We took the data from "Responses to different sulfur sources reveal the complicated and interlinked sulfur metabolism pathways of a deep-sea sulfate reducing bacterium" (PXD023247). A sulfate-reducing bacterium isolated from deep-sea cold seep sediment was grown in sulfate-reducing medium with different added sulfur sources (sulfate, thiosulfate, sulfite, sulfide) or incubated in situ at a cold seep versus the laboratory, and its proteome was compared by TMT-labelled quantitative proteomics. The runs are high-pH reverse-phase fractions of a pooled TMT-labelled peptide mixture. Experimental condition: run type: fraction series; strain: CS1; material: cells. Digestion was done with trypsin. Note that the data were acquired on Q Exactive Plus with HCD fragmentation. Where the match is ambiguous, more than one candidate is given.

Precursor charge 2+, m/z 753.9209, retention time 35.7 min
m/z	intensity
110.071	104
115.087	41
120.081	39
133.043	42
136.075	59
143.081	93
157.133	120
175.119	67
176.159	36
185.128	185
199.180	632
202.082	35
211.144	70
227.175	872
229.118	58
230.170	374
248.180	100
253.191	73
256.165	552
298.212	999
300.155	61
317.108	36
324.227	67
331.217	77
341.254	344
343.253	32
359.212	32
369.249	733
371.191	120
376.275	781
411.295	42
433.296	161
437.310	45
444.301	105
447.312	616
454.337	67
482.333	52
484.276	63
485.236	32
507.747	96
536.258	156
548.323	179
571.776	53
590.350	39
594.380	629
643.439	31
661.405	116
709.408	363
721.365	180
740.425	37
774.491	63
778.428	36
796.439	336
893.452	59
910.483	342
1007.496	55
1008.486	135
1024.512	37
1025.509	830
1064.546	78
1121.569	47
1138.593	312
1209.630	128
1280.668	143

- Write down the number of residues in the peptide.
  A total of 12 residues.

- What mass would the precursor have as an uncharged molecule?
  It comes to 1505.827 Da, via (m/z − 1.00728) × 2.

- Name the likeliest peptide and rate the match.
  ILAAIDNSDFAK[TMT6plex], probability 99%

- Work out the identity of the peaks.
  115.087 [internal AA-CO] | 120.081 [immonium F] | 143.081 [internal AA] | 157.133 [internal LA-CO] | 185.128 [internal LA] | 199.180 [a2] | 202.082 [internal NS] | 227.175 [b2] | 229.118 [internal ID] | 230.170 [tag ion] | 256.165 [internal LAA] | 298.212 [b3] | 300.155 [internal AID] | 317.108 [internal DNS] | 341.254 [a4] | 369.249 [b4] | 371.191 [internal AAID] | 376.275 [y1] | 447.312 [y2] | 454.337 [a5] | 482.333 [b5] | 594.380 [y3] | 709.408 [y4] | 778.428 [y5-H2O] | 796.439 [y5] | 893.452 [y6-NH3] | 910.483 [y6] | 1007.496 [y7-H2O] | 1008.486 [y7-NH3] | 1025.509 [y7] | 1121.569 [y8-NH3] | 1138.593 [y8] | 1209.630 [y9] | 1280.668 [y10]

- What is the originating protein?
  Universal stress protein (DQK91_02470, A0A6P1ZNJ7), residues 3 to 14.

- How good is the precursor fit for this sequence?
  Calculation gives m/z 753.9219, hence an error of -1.3 ppm.